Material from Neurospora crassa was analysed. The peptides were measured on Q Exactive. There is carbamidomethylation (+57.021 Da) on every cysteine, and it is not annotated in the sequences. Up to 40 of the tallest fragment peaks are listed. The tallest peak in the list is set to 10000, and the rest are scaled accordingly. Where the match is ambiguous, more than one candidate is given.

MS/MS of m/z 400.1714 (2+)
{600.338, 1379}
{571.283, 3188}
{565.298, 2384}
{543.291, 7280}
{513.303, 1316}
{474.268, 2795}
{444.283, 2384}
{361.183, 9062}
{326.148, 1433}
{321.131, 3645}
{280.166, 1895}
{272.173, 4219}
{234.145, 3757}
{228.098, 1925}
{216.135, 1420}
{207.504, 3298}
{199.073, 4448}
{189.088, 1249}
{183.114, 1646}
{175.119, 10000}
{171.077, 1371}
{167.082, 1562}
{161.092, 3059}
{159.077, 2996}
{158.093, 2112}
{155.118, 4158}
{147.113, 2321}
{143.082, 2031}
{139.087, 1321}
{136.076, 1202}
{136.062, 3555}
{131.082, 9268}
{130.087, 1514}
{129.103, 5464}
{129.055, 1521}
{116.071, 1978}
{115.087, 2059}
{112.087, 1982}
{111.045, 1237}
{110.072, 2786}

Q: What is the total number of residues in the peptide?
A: Residue count: 7.

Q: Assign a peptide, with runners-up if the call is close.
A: SAS[Phospho]IGER (confidence 0.98)

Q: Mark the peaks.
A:
R-NH3 immonium 112.087
a2 131.082
y1-NH3 158.093
b2 159.077
y1 175.119
b3-H3PO4 228.098
y3 361.183
y4 474.268
y5-H3PO4 543.291